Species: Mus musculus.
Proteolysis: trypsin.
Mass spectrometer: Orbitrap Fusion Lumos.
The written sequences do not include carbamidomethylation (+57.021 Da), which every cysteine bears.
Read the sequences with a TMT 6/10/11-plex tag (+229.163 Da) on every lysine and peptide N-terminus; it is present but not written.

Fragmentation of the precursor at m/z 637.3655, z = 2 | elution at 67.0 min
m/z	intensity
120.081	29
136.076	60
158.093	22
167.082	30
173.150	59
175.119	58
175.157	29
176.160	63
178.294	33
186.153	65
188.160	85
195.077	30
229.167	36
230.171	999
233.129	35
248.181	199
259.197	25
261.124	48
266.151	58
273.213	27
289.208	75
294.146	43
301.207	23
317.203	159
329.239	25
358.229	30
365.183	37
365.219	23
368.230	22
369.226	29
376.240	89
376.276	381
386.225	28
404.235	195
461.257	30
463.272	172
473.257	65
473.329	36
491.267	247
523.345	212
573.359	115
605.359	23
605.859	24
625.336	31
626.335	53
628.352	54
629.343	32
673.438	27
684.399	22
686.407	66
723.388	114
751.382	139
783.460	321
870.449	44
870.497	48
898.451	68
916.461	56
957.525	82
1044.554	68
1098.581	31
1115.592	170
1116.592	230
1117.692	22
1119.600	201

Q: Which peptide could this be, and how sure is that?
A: SSSPYFK (99%)

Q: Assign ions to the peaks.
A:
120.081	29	immonium F
136.076	60	immonium Y
158.093	22	unknown
167.082	30	unknown
173.150	59	unknown
175.119	58	unknown
175.157	29	unknown
176.160	63	unknown
178.294	33	unknown
186.153	65	unknown
188.160	85	unknown
195.077	30	unknown
229.167	36	unknown
230.171	999	cleaved tag
233.129	35	int(PY-CO)
248.181	199	unknown
259.197	25	unknown
261.124	48	int(PY)
266.151	58	unknown
273.213	27	unknown
289.208	75	a1
294.146	43	unknown
301.207	23	unknown
317.203	159	b1
329.239	25	unknown
358.229	30	unknown
365.183	37	unknown
365.219	23	unknown
368.230	22	unknown
369.226	29	unknown
376.240	89	a2
376.276	381	y1
386.225	28	b2-H2O
404.235	195	b2
461.257	30	unknown
463.272	172	a3
473.257	65	b3-H2O
473.329	36	unknown
491.267	247	b3
523.345	212	y2
573.359	115	unknown
605.359	23	unknown
605.859	24	unknown
625.336	31	unknown
626.335	53	unknown
628.352	54	unknown
629.343	32	unknown
673.438	27	unknown
684.399	22	unknown
686.407	66	y3
723.388	114	a5
751.382	139	b5
783.460	321	y4
870.449	44	unknown
870.497	48	y5
898.451	68	b6
916.461	56	unknown
957.525	82	y6
1044.554	68	unknown
1098.581	31	unknown
1115.592	170	unknown
1116.592	230	unknown
1117.692	22	unknown
1119.600	201	unknown

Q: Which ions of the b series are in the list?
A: b1, b2, b3, b5 and b6.

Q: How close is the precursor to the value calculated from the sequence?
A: Against the calculated m/z of 637.3633, the error is +3.5 ppm.